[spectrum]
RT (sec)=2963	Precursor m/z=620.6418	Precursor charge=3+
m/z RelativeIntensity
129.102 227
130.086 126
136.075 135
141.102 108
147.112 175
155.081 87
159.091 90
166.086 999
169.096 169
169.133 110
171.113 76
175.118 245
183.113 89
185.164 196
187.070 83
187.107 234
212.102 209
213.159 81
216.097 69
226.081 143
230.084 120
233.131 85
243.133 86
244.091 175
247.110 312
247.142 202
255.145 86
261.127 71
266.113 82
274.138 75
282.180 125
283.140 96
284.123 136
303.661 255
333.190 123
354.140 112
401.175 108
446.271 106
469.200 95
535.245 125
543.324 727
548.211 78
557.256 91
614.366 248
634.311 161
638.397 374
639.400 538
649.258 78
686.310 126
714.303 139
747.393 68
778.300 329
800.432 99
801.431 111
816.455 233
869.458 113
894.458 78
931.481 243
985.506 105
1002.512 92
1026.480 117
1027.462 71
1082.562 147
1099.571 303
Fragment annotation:
175.12: y1
183.11: b2-CH4SO
247.11: b2
283.14: internal NPA
284.12: internal PAD
446.27: y4
543.32: y5
557.26: internal PADSK[+58.0055]
816.46: y7
931.48: y8
1002.51: y9
1099.57: y10
First choice: VM[+15.9949]LGETNPADSK[+58.0055]PGTIR (75%) or none of these (25%)

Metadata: The study's record names Caenorhabditis elegans and Homo sapiens. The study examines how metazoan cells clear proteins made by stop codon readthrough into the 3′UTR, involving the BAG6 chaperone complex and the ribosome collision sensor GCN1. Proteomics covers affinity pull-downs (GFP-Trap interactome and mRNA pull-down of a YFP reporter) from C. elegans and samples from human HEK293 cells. The proteins underwent trypsin digestion. The mass spectrometer used was Q Exactive HF, with HCD as the fragmentation method.